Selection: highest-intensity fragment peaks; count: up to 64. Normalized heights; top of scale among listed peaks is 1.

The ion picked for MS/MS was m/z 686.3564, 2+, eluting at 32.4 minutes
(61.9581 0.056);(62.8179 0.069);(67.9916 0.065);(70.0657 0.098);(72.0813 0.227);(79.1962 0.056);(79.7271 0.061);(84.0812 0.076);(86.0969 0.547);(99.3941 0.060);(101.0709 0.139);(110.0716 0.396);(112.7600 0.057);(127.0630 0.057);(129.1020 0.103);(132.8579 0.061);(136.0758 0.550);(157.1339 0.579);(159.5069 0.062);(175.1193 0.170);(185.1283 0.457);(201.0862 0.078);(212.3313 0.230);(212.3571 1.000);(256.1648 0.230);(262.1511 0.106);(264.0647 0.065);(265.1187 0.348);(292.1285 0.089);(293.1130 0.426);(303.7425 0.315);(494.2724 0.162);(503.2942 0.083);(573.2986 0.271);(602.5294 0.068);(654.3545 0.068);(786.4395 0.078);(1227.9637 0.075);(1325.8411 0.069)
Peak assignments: 86.10 = imm. L/I, 101.07 = imm. Q, 110.07 = imm. H, 157.13 = a2, 175.12 = y1, 185.13 = b2, 256.16 = b3, 262.15 = y2, 503.29 = y4, 654.35 = p-CH4SO²⁺
Top candidate: AIAEHSM(ox)IQLSR (fair, 65%)

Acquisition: Sample source (organism): Fructobacillus tropaeoli. Recorded for this sample: strain: CRL 2034; material: cell-free extract; medium: MRSf; time: 24 h growth; extract: size-exclusion chromatography selenium peak fraction, trypsin digest. Protease: trypsin. Acquisition: HCD on Q Exactive HF.